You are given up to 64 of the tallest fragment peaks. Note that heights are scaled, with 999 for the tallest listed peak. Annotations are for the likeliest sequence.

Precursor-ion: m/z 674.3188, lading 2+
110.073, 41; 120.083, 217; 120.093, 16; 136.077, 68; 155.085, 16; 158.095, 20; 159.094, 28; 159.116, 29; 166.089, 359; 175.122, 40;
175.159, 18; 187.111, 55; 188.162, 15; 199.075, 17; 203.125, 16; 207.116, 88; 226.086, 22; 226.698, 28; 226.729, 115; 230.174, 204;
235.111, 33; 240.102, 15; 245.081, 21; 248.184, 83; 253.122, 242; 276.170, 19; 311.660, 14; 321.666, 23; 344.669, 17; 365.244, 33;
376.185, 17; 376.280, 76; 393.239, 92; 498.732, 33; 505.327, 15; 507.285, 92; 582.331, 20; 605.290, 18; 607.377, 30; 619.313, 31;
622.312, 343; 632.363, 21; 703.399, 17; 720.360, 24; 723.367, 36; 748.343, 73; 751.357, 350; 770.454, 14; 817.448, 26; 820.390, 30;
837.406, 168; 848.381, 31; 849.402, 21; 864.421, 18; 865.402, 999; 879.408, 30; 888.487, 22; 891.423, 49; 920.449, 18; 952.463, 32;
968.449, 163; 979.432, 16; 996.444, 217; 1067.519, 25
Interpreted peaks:
166.089: y(1)
253.122: y(2)
393.239: b(1)
507.285: b(2)
622.312: b(3)
751.357: b(4)
865.402: b(5)
996.444: b(6)
235.111: y(2)-18
605.290: b(3)-17
848.381: b(5)-17
365.244: a(1)
723.367: a(4)
837.406: a(5)
968.449: a(6)
159.116: internal VS-28
187.111: internal VS
245.081: internal DE
120.083: F immonium
136.077: Y immonium
230.174: tag ion
Suggested sequence: (tmt)-YNDENMVSF
Chance of being right: 99%
PTMs: a TMT 6/10/11-plex tag on the N-terminus | Mass error: +15.9 ppm | Matched intensity: 74% | Specificity: one end was not made by the enzyme | Order not fixed by the main ion series: none

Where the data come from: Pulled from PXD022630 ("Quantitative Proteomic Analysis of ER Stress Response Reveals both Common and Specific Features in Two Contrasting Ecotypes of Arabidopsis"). The biological material was derived from Arabidopsis thaliana. Experimental condition: material: whole seedlings. The protein sample was treated with trypsin for digestion. The instrument was Q Exactive, and the fragmentation method was HCD.